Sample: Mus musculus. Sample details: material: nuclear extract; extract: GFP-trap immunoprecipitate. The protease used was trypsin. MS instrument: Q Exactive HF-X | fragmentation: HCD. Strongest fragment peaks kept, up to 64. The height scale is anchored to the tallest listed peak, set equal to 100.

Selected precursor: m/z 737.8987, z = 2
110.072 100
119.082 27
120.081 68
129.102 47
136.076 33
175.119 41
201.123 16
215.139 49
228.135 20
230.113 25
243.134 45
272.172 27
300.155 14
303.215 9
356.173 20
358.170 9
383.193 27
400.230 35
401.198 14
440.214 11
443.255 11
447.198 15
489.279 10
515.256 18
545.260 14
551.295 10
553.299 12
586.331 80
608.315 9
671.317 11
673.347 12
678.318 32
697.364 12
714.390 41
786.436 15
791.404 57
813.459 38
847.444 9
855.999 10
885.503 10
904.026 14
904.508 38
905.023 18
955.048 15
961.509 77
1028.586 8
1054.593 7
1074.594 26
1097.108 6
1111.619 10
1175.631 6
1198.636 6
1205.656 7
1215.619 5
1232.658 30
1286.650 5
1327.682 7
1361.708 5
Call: IEGTLGILYDQPR
Reliability: 99%
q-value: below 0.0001; Source protein: Mediator of RNA polymerase II transcription subunit 12 (Med12, A2AGH6); Position in protein: 719-731; Protein's organism: Mus musculus; Measured neutral mass: 1473.783 Da; Stretches of unproven order: G6-I7
Peak labels: 175.12: y1, 272.17: y2, 400.23: y3, 515.26: y4, 678.32: y5, 791.40: y6, 961.51: y8, 1074.59: y9, 1175.63: y10, 1232.66: y11, 1361.71: y12, 243.13: b2, 300.16: b3, 401.20: b4, 383.19: b4-H2O, 553.30: b6-H2O, 215.14: a2, 136.08: Imm-Y